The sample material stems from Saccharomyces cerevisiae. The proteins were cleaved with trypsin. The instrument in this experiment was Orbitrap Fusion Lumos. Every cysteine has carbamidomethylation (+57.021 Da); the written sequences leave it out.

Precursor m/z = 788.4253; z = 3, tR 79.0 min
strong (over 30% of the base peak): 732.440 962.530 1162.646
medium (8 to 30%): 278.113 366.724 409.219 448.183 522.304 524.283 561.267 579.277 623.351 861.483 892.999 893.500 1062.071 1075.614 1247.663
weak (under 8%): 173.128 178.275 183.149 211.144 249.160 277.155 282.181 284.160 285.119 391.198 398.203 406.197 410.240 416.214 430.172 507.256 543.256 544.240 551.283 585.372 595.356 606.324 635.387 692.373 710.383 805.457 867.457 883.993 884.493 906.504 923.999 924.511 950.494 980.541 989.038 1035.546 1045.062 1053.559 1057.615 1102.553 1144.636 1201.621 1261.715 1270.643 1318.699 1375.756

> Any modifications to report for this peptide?
Negative.

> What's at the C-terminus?
F (phenylalanine).

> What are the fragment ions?
- y3, 409.219
- y4, 522.304
- y5, 635.387
- y6, 732.440
- y6++, 366.724
- y7, 861.483
- y8, 962.530
- y9, 1075.614
- y10, 1162.646
- y11, 1261.715
- y12, 1375.756
- y16++, 892.999
- b2, 278.113
- b5, 579.277
- b10, 1102.553
- b11, 1201.621
- y10-H2O, 1144.636
- y16-H2O++, 883.993
- y16-NH3++, 884.493
- b4-H2O, 448.183
- b5-H2O, 561.267
- b12-H2O, 1270.643
- a5, 551.283
- internal-LP-CO, 183.149
- internal-LP, 211.144
- internal-PLA, 282.181
- internal-PLAQ, 410.240
- internal-NSTL, 416.214
- internal-PLAQN, 524.283
- internal-PLAQNV, 623.351
- y16++ 13C, 893.500

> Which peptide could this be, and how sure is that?
1) YNSTLPLAQNVSLTEPILSRF (0.99)

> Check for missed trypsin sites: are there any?
Yes, 1: after R20.

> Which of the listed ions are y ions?
y3, y4, y5, y6, y7, y8, y9, y10, y11, y12 and y16.

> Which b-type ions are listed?
b2, b5, b10 and b11.

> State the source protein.
DNA replication licensing factor MCM2 (MCM2, P29469), residues 657 to 677.